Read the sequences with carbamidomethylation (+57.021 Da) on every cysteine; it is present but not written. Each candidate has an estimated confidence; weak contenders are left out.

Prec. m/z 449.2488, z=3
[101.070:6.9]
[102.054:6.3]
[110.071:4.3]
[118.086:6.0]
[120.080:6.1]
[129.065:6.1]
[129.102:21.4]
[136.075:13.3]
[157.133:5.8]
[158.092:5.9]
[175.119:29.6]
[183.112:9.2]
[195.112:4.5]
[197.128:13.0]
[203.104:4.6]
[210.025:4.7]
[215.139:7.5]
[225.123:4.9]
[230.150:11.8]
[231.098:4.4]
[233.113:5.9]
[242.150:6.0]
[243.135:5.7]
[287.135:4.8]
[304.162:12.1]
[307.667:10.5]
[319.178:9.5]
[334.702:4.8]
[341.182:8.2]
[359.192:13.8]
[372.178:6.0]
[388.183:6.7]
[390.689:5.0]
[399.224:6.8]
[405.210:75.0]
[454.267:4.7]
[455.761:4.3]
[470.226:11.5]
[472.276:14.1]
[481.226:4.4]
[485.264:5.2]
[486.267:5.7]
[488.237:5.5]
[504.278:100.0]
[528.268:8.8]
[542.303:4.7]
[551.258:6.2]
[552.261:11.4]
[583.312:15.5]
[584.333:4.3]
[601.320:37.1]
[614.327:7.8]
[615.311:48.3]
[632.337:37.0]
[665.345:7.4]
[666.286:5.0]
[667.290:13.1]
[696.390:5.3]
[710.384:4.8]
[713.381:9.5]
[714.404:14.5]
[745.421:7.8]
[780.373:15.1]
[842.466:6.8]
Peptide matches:
* TKEIELQVTER [0.99]
Mods: none
Intensity explained: 69%
Bonds covered: 9 of 10
Observed mass: 1344.725 Da
Order not fixed by the main ion series: T1-K2
Peak identities:
[101.070:6.9] [Q immonium]
[102.054:6.3] [E immonium]
[110.071:4.3] [none]
[118.086:6.0] [none]
[120.080:6.1] [none]
[129.065:6.1] [none]
[129.102:21.4] [none]
[136.075:13.3] [none]
[157.133:5.8] [none]
[158.092:5.9] [y1-NH3]
[175.119:29.6] [y1]
[183.112:9.2] [none]
[195.112:4.5] [none]
[197.128:13.0] [none]
[203.104:4.6] [int. TE-CO]
[210.025:4.7] [none]
[215.139:7.5] [int. EI-CO]
[225.123:4.9] [int. EI-H2O]
[230.150:11.8] [b2]
[231.098:4.4] [int. TE]
[233.113:5.9] [none]
[242.150:6.0] [int. LQ]
[243.135:5.7] [int. EI]
[287.135:4.8] [y2-NH3]
[304.162:12.1] [y2]
[307.667:10.5] [y5-H2O²⁺]
[319.178:9.5] [none]
[334.702:4.8] [none]
[341.182:8.2] [b3-H2O]
[359.192:13.8] [b3]
[372.178:6.0] [int. EIE]
[388.183:6.7] [y3-NH3]
[390.689:5.0] [none]
[399.224:6.8] [none]
[405.210:75.0] [y3]
[454.267:4.7] [b4-H2O]
[455.761:4.3] [none]
[470.226:11.5] [none]
[472.276:14.1] [b4]
[481.226:4.4] [none]
[485.264:5.2] [int. EIEL]
[486.267:5.7] [y4-H2O]
[488.237:5.5] [none]
[504.278:100.0] [y4]
[528.268:8.8] [none]
[542.303:4.7] [none]
[551.258:6.2] [none]
[552.261:11.4] [none]
[583.312:15.5] [b5-H2O]
[584.333:4.3] [none]
[601.320:37.1] [b5]
[614.327:7.8] [y5-H2O]
[615.311:48.3] [y5-NH3]
[632.337:37.0] [y5]
[665.345:7.4] [none]
[666.286:5.0] [none]
[667.290:13.1] [none]
[696.390:5.3] [b6-H2O]
[710.384:4.8] [none]
[713.381:9.5] [none]
[714.404:14.5] [b6]
[745.421:7.8] [y6]
[780.373:15.1] [none]
[842.466:6.8] [b7]

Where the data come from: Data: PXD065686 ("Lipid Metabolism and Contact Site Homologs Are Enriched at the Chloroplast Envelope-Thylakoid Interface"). The sample was prepared from Lathyrus oleraceus. Sample details: material: chloroplast membrane fraction; extract: sucrose gradient membrane fraction, in-gel tryptic digest. The digest was prepared with trypsin. MS instrument: Orbitrap Eclipse.